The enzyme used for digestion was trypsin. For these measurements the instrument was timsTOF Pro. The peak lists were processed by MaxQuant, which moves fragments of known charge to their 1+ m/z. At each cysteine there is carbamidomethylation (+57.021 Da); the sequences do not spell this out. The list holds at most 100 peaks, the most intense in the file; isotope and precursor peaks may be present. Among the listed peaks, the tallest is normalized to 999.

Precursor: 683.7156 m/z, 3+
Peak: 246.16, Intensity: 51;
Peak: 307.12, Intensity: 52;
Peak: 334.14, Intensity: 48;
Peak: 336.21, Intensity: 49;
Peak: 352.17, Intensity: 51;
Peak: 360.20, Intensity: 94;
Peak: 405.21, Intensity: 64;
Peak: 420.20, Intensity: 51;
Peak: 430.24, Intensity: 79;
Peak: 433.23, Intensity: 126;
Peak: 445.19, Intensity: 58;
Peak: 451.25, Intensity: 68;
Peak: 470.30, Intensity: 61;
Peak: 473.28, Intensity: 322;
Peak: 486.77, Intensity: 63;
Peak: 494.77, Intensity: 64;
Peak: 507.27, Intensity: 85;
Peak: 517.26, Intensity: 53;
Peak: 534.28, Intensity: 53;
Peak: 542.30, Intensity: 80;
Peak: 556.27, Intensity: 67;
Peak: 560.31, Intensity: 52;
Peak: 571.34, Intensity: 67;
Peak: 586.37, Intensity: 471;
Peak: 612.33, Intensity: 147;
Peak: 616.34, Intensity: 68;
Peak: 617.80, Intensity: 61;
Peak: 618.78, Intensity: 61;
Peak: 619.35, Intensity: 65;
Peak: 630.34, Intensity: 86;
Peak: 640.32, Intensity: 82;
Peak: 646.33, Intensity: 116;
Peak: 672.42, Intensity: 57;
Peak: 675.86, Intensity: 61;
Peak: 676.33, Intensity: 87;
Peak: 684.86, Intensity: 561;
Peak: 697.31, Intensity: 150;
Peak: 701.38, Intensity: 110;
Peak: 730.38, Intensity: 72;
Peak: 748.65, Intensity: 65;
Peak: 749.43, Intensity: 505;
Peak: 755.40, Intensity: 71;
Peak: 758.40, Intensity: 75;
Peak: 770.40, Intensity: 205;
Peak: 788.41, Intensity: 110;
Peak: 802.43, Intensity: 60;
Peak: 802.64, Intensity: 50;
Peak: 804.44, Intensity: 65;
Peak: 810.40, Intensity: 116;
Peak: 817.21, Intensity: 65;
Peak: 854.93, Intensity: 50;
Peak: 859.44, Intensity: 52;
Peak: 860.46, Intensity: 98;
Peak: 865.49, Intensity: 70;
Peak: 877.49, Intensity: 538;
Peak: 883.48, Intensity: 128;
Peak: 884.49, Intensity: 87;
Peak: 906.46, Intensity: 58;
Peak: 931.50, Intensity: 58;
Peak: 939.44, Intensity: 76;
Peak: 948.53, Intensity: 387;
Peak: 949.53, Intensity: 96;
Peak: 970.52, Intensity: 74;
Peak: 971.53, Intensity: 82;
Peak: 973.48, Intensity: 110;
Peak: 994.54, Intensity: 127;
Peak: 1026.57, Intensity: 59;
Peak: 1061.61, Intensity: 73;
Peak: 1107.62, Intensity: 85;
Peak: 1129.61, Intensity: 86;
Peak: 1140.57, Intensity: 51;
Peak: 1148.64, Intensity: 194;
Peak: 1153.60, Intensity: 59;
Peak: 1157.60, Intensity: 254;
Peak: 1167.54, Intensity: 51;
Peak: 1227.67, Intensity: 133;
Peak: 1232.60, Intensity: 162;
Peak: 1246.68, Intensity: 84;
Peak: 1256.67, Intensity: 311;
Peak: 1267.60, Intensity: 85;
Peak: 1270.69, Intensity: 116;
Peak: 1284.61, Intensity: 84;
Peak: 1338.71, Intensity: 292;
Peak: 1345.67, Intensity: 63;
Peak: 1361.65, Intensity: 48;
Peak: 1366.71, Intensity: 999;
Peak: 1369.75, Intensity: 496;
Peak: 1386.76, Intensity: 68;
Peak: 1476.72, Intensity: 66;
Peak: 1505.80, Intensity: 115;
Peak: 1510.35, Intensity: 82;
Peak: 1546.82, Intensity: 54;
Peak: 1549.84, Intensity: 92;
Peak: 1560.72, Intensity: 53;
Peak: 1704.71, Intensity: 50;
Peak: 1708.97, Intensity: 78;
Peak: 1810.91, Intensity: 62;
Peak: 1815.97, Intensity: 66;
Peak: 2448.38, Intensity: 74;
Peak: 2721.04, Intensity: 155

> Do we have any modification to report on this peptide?
No modifications to list.

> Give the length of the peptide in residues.
20 residues in total.

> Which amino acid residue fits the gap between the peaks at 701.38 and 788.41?
The step is 87.03; serine (S) has residue mass 87.03 and matches it.

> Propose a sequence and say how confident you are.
{"VTITGSAASISLAQYLINAR": "near certain"}

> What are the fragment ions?
m/z 246.16: y2
m/z 360.20: y3
m/z 405.21: internal QYL
m/z 473.28: y4
m/z 586.37: y5
m/z 612.33: b7-H2O
m/z 630.34: b7
m/z 701.38: b8
m/z 749.43: y6
m/z 770.40: b9-H2O
m/z 788.41: b9
m/z 860.46: y7-NH3
m/z 877.49: y7
m/z 883.48: b10-H2O
m/z 884.49: b10-H2O isotope
m/z 931.50: y8-NH3
m/z 948.53: y8
m/z 949.53: y8 isotope
m/z 970.52: b11-H2O
m/z 971.53: b11-H2O isotope
m/z 1061.61: y9
m/z 1148.64: y10

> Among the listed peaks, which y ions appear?
y2, y3, y4, y5, y6, y7, y8, y9 and y10.

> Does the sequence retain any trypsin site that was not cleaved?
No missed sites.

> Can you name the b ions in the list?
b7, b8 and b9.

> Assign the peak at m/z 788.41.
Peak m/z 788.41 -> b9: the first 9 residues (VTITGSAAS), charge 1+.